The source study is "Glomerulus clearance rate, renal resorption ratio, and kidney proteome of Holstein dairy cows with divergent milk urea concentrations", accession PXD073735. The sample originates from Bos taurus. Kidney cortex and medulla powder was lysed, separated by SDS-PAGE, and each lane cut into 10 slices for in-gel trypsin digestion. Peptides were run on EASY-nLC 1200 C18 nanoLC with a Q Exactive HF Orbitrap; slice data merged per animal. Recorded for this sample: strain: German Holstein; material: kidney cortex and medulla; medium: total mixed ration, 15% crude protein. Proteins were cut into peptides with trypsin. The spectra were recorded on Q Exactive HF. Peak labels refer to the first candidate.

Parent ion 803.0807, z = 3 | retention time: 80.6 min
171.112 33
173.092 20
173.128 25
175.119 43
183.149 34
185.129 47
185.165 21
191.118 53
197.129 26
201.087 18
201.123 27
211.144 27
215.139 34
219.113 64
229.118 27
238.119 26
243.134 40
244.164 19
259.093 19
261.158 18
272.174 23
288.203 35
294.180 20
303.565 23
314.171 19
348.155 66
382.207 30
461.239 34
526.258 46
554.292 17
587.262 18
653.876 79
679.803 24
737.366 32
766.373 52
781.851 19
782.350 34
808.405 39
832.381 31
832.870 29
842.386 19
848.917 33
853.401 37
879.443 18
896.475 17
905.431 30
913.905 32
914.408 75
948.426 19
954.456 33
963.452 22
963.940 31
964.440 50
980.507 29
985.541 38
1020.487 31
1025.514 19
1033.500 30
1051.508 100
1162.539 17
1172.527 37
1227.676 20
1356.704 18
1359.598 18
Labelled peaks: [(554.292, "y5"), (766.373, "y7"), (853.401, "y8"), (954.456, "y9"), (1051.508, "y10"), (526.258, "y10++"), (185.129, "b2"), (314.171, "b3"), (461.239, "b4"), (985.541, "b8"), (1227.676, "b10"), (1356.704, "b11"), (1033.500, "y10-H2O"), (1162.539, "y11-H2O"), (348.155, "internal-AEF")]
Likeliest peptide: LAEFKPLWIEEPTSPDDILGH
Match confidence: 99%
Monoisotopic mass: 2406.2107 Da
Error: +4.0 ppm
Cleavages seen: 10 of 20
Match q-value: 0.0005
Species: Bos taurus
Neutral mass: 2406.220 Da
Peptide ends: one end was not made by the enzyme
Residues whose order the peaks leave open: L1-A2, K5-W8, I9-E10, P15-D16, D17-H21